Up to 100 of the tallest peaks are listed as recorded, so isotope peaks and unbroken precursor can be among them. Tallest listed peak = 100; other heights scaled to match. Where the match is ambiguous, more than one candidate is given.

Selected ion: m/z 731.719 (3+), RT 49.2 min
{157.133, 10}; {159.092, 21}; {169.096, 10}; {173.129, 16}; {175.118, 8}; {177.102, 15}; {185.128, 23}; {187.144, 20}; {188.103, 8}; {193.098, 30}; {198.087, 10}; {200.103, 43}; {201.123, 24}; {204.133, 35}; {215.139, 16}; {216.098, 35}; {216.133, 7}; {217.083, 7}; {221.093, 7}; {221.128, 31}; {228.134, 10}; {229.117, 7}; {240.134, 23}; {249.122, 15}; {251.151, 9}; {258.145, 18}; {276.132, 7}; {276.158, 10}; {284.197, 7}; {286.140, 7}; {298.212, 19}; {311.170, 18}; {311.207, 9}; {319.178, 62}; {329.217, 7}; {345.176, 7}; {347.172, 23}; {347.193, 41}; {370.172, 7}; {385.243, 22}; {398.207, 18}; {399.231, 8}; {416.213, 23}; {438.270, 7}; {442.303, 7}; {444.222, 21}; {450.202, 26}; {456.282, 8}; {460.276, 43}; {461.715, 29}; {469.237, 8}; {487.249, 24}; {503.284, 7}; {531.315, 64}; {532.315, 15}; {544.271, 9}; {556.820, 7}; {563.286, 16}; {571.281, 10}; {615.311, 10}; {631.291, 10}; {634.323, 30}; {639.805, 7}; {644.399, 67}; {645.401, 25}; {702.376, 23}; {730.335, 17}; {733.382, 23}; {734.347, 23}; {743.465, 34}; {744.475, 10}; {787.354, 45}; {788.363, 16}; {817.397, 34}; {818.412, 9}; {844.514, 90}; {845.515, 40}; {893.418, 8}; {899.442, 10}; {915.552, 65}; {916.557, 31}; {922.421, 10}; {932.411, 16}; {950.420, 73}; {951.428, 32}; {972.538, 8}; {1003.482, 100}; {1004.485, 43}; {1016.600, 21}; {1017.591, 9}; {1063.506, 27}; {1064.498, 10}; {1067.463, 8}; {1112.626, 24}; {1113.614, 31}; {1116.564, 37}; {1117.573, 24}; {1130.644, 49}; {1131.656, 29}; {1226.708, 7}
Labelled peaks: 844.514 is y8, 950.420 is b10, 644.399 is y6, 915.552 is y9, 531.315 is y5, 1130.644 is y11, 787.354 is b9, 200.103 is int AAG, 460.276 is y4, 347.193 is y3, 845.515 is y8+i, 216.098 is int NT, 743.465 is y7, 951.428 is b10+i, 1113.614 is y11-NH3, 916.557 is y9+i, 193.098 is int GY-CO, 1131.656 is y11+i, 1063.506 is b11, 645.401 is y6+i, 487.249 is b5, 1112.626 is y11-H2O, 201.123 is int TV, 185.128 is int IA, 416.213 is b4, 385.243 is int ATVI, 1016.600 is y10, 298.212 is int IAI, 258.145 is y2-H2O, 398.207 is b4-H2O, 932.411 is b10-H2O, 173.129 is int TV-CO, 788.363 is b9+i, 532.315 is y5+i, 198.087 is int NT-H2O, 276.158 is y2, 615.311 is b7, 631.291 is b13-NH3(2+), 157.133 is int IA-CO, 922.421 is a10, 228.134 is int LN, 544.271 is b6, 469.237 is b5-H2O, 188.103 is int NT-CO, 284.197 is int VIA, 217.083 is b2, 345.176 is b3, 556.820 is y11-H2O(2+), 639.805 is b13(2+), 221.093 is int GY, 1226.708 is y12-NH3
Top hit: SEKAAGADGYLNTATVIAIAEK
Posterior probability: 99%
Formula: C95H157N25O34
Calculated mass: 2192.1325 Da
Share of listed intensity explained: 59%
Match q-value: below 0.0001
Precursor neutral mass: 2192.135 Da
Probably mixed in: SKIIGIDLGTTNSC[Carbamidomethyl]VAIMDGK (3+), giving 204.133 is y2, 216.133 is b2, 329.217 is b3, 442.303 is b4, 450.202 is y4, 563.286 is y5, 634.323 is y6, 893.418 is y8

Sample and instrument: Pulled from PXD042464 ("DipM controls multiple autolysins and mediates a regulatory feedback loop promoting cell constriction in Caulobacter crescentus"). The sample derives from Caulobacter vibrioides. Recorded for this sample: strain: NA1000 derivative; material: cells; extract: anti-FLAG co-immunoprecipitation after formaldehyde crosslinking. The peptides come from proteins digested with trypsin. Run on Q Exactive Plus, fragmented with HCD.